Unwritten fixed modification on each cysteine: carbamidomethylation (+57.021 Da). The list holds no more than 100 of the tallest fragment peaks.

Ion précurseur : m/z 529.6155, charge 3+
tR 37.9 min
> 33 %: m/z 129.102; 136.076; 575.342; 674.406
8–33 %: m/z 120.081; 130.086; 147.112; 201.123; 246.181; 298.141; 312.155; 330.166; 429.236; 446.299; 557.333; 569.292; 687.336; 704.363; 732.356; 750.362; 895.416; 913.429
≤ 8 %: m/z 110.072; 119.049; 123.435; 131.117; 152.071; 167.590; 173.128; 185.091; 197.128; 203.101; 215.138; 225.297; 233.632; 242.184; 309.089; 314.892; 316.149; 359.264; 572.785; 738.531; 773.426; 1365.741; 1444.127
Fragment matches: 129.102 = y1-H2O, 130.086 = y1-NH3, 136.076 = immonium Y, 147.112 = y1, 173.128 = internal SL-CO, 201.123 = internal SL, 203.101 = a2, 215.138 = y4-NH3(2+), 242.184 = internal LK, 246.181 = y2, 298.141 = internal VES-H2O, 312.155 = internal ESL-H2O, 316.149 = internal VES, 330.166 = internal ESL, 359.264 = y3, 429.236 = internal VESL, 446.299 = y4, 557.333 = y5-H2O, 569.292 = b5-H2O, 575.342 = y5, 674.406 = y6, 732.356 = b6-H2O, 750.362 = b6, 895.416 = b7-H2O, 913.429 = b7
Top candidate: ETLKDYYVESLVK
Certainty: 99%
Mods: none; Elemental formula: C73H115N15O24; Calculated monoisotopic mass: 1585.8239 Da; Mass error: +0.5 ppm; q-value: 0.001; Protein match: Adenine phosphoribosyltransferase (apt, E6MEH9); Protein positions: 157-169; Organism: Pseudoramibacter alactolyticus; Measured neutral mass: 1585.825 Da; Stretches of unproven order: E1-Y6

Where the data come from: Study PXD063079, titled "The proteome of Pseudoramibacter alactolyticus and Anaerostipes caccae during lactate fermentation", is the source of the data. Organisms in this study: Anaerostipes caccae and Pseudoramibacter alactolyticus. Mid-exponential cell pellets lysed by bead beating in deoxycholate/B-PER, TCA precipitation, reduction/alkylation, trypsin digestion, C18 tip cleanup; label-free nanoLC-MS/MS on Q Exactive, C18, positive mode, Top10 DDA. The proteins underwent trypsin digestion. Mass spectrometer Q Exactive, fragmentation HCD.